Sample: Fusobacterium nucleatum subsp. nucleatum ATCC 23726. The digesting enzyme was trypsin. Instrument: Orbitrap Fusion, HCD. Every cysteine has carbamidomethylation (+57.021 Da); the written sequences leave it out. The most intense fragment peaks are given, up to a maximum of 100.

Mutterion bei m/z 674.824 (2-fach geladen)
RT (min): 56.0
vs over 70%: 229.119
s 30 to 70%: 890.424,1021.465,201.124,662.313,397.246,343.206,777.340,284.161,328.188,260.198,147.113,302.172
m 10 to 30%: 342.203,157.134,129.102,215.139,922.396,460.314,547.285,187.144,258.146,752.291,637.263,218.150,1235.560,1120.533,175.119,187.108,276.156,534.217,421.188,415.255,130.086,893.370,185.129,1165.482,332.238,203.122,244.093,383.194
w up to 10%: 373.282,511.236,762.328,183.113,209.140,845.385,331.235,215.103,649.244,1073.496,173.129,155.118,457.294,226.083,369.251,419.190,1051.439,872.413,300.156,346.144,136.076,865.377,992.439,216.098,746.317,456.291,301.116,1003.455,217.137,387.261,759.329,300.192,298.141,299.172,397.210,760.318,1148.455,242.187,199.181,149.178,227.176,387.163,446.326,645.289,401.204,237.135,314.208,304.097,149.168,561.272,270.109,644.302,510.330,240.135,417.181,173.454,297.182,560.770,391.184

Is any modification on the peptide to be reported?
None to report.

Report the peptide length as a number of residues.
Number of residues: 11.

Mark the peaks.
| m/z | ion |
|---|---|
| 129.10 | y1-H2O |
| 130.09 | y1-NH3 |
| 147.11 | y1 |
| 187.11 | int(DV-CO) |
| 201.12 | a2 |
| 215.10 | int(DV) |
| 229.12 | b2 |
| 258.15 | y2-H2O |
| 276.16 | y2 |
| 300.19 | a3 |
| 328.19 | b3 |
| 346.14 | int(DVM) |
| 387.16 | int(DDR) |
| 391.18 | y3 |
| 511.24 | y8++ |
| 547.29 | y4 |
| 560.77 | y9++ |
| 561.27 | y9++ M+1 |
| 644.30 | y5-H2O |
| 645.29 | y5-NH3 |
| 662.31 | y5 |
| 759.33 | y6-H2O |
| 760.32 | y6-NH3 |
| 777.34 | y6 |
| 872.41 | y7-H2O |
| 890.42 | y7 |
| 1003.46 | y8-H2O |
| 1021.47 | y8 |
| 1073.50 | b9 |
| 1120.53 | y9 |
| 1235.56 | y10 |

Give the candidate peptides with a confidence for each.
IDVMLDDRDEK
Confidence: high, 99%

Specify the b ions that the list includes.
b2, b3 and b9.

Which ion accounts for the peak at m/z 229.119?
m/z 229.119 is due to b2, that is, the first 2 residues (ID), charge 1+.

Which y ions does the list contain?
y1, y2, y3, y4, y5, y6, y7, y8, y9 and y10.